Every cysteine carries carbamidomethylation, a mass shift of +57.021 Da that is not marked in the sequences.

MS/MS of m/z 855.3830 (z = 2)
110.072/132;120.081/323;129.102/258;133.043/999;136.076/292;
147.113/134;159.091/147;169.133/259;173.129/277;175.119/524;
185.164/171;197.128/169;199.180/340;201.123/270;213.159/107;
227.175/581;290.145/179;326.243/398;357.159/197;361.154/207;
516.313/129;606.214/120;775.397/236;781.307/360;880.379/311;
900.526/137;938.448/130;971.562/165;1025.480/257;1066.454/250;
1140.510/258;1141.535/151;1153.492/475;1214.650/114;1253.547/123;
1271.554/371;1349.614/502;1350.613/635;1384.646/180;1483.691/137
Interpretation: SLCPVSWVSAW[+31.9898]DDR, probability 85%; alternatively something unlisted, probability 15%
Modifications: dioxidation on W11 | Chemical formula: C74H108N20O25S | Error: -0.0 ppm | Share of listed intensity explained: 50% | Protein: Cytochrome c oxidase subunit 6B1 (Cox6b1, P56391) | Protein's organism: Mus musculus
Matched peaks: 133.043 is immonium C(cam) | 159.091 is immonium W | 173.129 is a2+ | 175.119 is y1+ | 201.123 is b2+ | 290.145 is y2+ | 357.159 is internal-CPV | 361.154 is b3+ | 606.214 is y4-NH3+ | 781.307 is y6+ | 880.379 is y7+ | 1066.454 is y8+ | 1153.492 is y9+ | 1349.614 is y11+ | 1350.613 is y11+ isotope

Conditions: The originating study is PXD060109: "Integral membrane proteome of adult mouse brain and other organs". Species: Mus musculus. Digestion of the proteins employed trypsin.